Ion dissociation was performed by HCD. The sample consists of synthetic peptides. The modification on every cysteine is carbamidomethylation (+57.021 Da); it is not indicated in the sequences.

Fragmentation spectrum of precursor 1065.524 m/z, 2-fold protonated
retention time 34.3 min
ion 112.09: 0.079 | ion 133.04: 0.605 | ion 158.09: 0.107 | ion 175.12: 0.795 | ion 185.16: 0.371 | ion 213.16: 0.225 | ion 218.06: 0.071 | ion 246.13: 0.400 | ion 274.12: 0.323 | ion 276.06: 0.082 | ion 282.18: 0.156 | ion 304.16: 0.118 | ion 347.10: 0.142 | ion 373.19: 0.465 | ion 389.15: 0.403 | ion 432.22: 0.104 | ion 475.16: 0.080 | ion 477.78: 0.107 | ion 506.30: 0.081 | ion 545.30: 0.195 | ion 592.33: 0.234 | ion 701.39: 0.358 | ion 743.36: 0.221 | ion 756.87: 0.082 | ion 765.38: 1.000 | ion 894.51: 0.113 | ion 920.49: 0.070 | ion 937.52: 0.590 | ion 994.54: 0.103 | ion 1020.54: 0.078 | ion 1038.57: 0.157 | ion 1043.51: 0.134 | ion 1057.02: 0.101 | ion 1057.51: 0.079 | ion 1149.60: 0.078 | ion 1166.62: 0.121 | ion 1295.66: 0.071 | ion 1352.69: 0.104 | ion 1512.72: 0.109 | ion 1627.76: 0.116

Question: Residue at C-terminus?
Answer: R = arginine.

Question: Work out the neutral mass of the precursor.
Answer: The value is 2129.033 Da, the product of (m/z − 1.00728) and 2.

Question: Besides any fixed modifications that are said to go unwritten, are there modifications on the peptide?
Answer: No modifications to list.

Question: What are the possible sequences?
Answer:
- VLCLDCGEQTPRGVLQER | high

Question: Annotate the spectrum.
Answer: 112.09: immonium R-NH3, 133.04: immonium C(cam), 158.09: y1-NH3, 175.12: y1, 185.16: a2, 213.16: b2, 218.06: internal-CG, 246.13: internal-LC-CO, 274.12: internal-LC, 276.06: internal-DC, 304.16: y2, 347.10: internal-CGE, 373.19: b3, 389.15: internal-CLD, 432.22: y3, 475.16: internal-CGEQ, 545.30: y4, 592.33: y10²⁺, 701.39: y6, 756.87: y13-NH3²⁺, 765.38: y13²⁺, 937.52: y8-NH3, 1038.57: y9-NH3, 1166.62: y10-NH3, 1295.66: y11-NH3, 1352.69: y12-NH3, 1512.72: y13-NH3, 1627.76: y14-NH3

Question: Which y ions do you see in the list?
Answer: y1, y2, y3, y4, y6, y10 and y13.

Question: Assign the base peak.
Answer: Identity of m/z 765.38: y13²⁺ - the last 13 residues (CGEQTPRGVLQER), charge 2+.

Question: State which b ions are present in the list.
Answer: b2 and b3.